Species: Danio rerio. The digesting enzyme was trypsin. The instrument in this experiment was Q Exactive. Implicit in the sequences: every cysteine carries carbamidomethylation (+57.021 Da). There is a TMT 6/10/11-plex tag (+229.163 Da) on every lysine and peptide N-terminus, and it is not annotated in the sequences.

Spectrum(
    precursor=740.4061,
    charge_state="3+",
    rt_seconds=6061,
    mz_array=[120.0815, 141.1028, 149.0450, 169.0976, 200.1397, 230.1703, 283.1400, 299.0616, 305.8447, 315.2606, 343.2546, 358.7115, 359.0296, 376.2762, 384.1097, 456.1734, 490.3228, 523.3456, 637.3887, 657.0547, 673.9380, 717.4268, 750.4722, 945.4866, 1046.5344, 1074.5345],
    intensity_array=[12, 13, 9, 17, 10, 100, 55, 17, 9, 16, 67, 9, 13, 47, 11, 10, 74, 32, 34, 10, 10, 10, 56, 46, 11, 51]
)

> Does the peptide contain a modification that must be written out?
Negative.

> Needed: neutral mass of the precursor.
Neutral mass: 2218.196 Da; formula: (m/z − 1.00728) × 3.

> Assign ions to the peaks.
y1 +K = 376.2762 | y2 +F = 523.3456 | y3 +N = 637.3887 | y4 +L = 750.4722 | b1 +L = 343.2546 | b2 +F = 490.3228 | b6 = 945.4866 | b7 +E = 1074.5345 | a1 = 315.2606 | a7 = 1046.5344 | internal PA-CO = 141.1028 | internal PA = 169.0976 | internal PAN = 283.1400 | internal PEND = 456.1734 | immonium F = 120.0815 | intact tag = 230.1703

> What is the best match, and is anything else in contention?
LFPENDEPANILNFK (very high, 99%)

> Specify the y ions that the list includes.
y1, y2, y3 and y4.

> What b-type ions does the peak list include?
b1, b2, b6 and b7.

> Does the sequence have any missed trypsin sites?
No missed cleavages.